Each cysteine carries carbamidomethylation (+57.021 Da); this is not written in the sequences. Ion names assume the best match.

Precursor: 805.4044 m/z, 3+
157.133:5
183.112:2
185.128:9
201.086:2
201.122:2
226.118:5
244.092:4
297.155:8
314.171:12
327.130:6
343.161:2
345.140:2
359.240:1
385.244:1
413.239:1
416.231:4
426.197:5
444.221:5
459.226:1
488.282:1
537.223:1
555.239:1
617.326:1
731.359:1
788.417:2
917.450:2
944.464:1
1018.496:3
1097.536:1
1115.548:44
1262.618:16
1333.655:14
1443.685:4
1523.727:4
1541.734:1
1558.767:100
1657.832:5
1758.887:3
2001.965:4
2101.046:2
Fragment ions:
359.24 → y3
488.28 → y4
617.33 → y5
917.45 → y7
459.23 → y7++
1018.50 → y8
1115.55 → y9
1262.62 → y10
1333.66 → y11
731.36 → y12++
1558.77 → y13
1657.83 → y14
1758.89 → y15
944.46 → y16++
2001.97 → y17
2101.05 → y18
185.13 → b2
314.17 → b3
413.24 → b4
1097.54 → y9-H2O
1541.73 → y13-NH3
157.13 → a2
385.24 → a4
183.11 → int TV-H2O
201.09 → int AE
201.12 → int TV
226.12 → int PQ
244.09 → int NE
297.16 → int PQA
327.13 → int NET-H2O
343.16 → int EVN
345.14 → int NET
444.22 → int PQAF
Match: LAEVNETVPQAFPTHYEEALR
Assignment confidence: 99%
Calculated mass: 2413.1914 Da
Mass error: -0.0 ppm
Cleavages seen: 16 of 20
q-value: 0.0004
Precursor neutral mass: 2413.191 Da

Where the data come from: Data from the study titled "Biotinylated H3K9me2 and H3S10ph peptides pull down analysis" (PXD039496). The sample was sourced from Mus musculus. Sample conditions: strain: EGFP-SSC cell line; material: spermatogonial stem cell lysate; time: 48 h differentiation co-culture; extract: biotin-streptavidin peptide pull-down, on-bead digest. The peptides result from digestion with trypsin. The instrument in this experiment was Orbitrap Fusion Lumos. The software merged each recognised isotope cluster into one peak at charge 1.